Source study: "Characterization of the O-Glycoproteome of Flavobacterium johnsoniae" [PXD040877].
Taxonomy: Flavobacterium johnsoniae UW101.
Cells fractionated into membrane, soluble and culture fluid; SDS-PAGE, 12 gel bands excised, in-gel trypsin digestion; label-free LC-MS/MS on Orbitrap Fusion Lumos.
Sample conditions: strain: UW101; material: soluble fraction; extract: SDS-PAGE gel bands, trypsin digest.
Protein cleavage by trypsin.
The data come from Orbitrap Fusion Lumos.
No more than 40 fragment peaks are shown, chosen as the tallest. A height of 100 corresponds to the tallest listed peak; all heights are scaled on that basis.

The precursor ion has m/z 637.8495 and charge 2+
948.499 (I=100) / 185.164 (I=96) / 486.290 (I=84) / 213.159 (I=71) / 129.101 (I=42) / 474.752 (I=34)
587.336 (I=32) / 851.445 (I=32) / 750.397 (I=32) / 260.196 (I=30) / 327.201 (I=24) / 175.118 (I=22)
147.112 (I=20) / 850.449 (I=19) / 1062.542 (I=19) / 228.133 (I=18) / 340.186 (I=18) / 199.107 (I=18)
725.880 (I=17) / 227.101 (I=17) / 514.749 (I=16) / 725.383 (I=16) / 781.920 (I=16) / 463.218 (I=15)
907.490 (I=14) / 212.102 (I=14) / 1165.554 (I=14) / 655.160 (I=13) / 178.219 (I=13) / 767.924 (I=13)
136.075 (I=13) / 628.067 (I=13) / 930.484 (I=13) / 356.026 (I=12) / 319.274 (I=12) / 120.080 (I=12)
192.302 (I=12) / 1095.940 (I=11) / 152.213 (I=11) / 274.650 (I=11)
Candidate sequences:
#1 VLNPTYTPEIK, probability 99%
PTMs: none
Monoisotopic mass: 1273.6918 Da
Error: -5.8 ppm
Intensity explained: 74%
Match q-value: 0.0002
From protein: Molecular chaperone HSP90 family-like protein (Fjoh_2572, A5FGS4)
Location: 343-353
Protein's organism: Flavobacterium johnsoniae
Order taken from the database: V1-L2, P8-E9
What each peak is: 129.101 is y1-H2O; 136.075 is immonium Y; 147.112 is y1; 185.164 is a2; 199.107 is internal PT; 212.102 is internal NP; 213.159 is b2; 227.101 is internal PE; 228.133 is internal LN; 260.196 is y2; 327.201 is b3; 340.186 is internal PEI; 463.218 is internal PTYT; 474.752 is y8++; 486.290 is y4; 587.336 is y5; 750.397 is y6; 851.445 is y7; 930.484 is y8-H2O; 948.499 is y8; 1062.542 is y9